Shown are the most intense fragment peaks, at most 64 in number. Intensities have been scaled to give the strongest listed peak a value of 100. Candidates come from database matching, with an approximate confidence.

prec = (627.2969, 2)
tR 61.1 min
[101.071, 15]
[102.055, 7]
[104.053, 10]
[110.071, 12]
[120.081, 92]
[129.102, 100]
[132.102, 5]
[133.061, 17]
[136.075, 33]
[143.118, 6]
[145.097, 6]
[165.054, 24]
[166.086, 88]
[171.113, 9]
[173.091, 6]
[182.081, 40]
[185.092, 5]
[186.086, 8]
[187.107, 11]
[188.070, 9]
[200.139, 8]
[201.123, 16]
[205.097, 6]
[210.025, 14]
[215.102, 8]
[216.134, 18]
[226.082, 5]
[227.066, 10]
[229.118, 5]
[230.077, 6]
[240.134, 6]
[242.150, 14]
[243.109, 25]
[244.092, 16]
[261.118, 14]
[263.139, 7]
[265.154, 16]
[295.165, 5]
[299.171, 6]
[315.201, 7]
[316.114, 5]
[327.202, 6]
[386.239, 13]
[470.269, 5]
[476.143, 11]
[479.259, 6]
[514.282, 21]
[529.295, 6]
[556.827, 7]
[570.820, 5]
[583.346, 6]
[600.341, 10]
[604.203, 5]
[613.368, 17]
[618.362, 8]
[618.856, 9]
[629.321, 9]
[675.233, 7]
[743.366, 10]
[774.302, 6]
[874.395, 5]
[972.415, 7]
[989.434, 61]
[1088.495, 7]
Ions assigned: {"101.071": "imm Q", "104.053": "imm M", "120.081": "imm F", "166.086": "y(1)", "216.134": "b(2)", "265.154": "y(2)", "299.171": "internal VAQ", "315.201": "b(3)", "386.239": "b(4)", "476.143": "internal DNMD", "629.321": "b(6)", "743.366": "b(7)", "874.395": "b(8)", "972.415": "b(9)-NH3", "989.434": "b(9)", "1088.495": "b(10)"}
Best candidate: SKVAQDNMDVF
Conf.: very high, 99%
Modified residues: none
Error: +2.8 ppm
Protein: Catenin alpha-2 (CTNNA2, P26232)
Protein positions: 475-485
Neutral mass: 1252.579 Da
Peptide ends: one end was not made by the enzyme
Order not shown by the fragments: S1-K2, Q5-D6

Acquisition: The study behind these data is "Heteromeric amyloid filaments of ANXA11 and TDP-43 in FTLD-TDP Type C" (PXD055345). Sample: Homo sapiens. Conditions of this sample: material: prefrontal cortex, sarkosyl-insoluble filament extract; clinical group: FTLD-TDP type C; extract: sarkosyl-insoluble, chymotrypsin digest; fraction: 1. Peptides were generated by digestion with chymotrypsin. Instrument: Q Exactive Plus (fragmentation by HCD).